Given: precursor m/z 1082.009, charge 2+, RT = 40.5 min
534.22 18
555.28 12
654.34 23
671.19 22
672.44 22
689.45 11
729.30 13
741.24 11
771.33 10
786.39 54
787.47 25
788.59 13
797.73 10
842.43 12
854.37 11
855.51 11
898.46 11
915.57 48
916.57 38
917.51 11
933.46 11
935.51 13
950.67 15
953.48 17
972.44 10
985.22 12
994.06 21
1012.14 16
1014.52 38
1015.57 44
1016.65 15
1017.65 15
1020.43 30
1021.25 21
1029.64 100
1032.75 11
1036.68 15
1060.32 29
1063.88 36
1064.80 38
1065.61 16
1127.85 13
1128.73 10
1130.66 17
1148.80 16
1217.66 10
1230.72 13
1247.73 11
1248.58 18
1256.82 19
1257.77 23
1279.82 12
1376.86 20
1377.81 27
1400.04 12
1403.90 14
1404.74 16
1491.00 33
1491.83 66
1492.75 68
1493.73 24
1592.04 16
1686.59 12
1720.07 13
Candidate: no peptide assigned
Measured neutral mass: 2162.003 Da

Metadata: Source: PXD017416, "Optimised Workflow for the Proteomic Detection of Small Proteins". organism=Bacillus subtilis subsp. subtilis str. 168. The sample: strain: 168 trp+; material: cells (intracellular proteins); extract: Lys-C digest; method: LTQ Orbitrap Elite, CID. The fragmentation method was CID. Low-resolution MS/MS; allow 0.5 m/z on fragment masses.